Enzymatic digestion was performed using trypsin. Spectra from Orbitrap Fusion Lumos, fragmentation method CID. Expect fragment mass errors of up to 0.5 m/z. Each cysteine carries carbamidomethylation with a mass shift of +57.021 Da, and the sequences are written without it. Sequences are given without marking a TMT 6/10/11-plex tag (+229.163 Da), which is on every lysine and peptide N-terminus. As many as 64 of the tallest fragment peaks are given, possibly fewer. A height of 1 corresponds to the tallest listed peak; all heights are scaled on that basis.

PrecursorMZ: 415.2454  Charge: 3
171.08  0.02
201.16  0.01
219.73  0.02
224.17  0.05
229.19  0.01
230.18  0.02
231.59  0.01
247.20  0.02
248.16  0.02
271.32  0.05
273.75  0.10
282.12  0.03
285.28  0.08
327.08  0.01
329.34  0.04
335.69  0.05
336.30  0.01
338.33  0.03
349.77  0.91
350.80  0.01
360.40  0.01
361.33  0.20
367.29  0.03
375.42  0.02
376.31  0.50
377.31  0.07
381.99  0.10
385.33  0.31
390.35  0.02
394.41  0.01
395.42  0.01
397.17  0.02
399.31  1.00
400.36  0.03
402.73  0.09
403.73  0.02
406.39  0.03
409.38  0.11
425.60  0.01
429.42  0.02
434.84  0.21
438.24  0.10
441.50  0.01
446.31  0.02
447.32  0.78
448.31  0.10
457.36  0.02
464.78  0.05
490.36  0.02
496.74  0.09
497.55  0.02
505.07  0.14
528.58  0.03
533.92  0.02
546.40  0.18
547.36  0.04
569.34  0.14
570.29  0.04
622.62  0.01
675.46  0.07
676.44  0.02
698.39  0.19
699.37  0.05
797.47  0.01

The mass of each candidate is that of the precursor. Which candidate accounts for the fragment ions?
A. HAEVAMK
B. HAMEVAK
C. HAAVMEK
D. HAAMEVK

B; HAMEVAK.

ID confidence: very strong, 99%
Ions assigned:
* 224.17 = y2^2+
* 273.75 = y3^2+
* 285.28 = b3^2+
* 329.34 = y4-18^2+
* 338.33 = y4^2+
* 349.77 = b4^2+
* 367.29 = b1
* 376.31 = y1
* 377.31 = y1 isotope
* 390.35 = b5-18^2+
* 399.31 = b5^2+
* 409.38 = precursor-18^3+
* 429.42 = y2-18
* 434.84 = b6^2+
* 438.24 = b2
* 447.32 = y2
* 448.31 = y2 isotope
* 546.40 = y3
* 547.36 = y3 isotope
* 569.34 = b3
* 570.29 = b3 isotope
* 675.46 = y4
* 676.44 = y4 isotope
* 698.39 = b4
* 699.37 = b4 isotope
* 797.47 = b5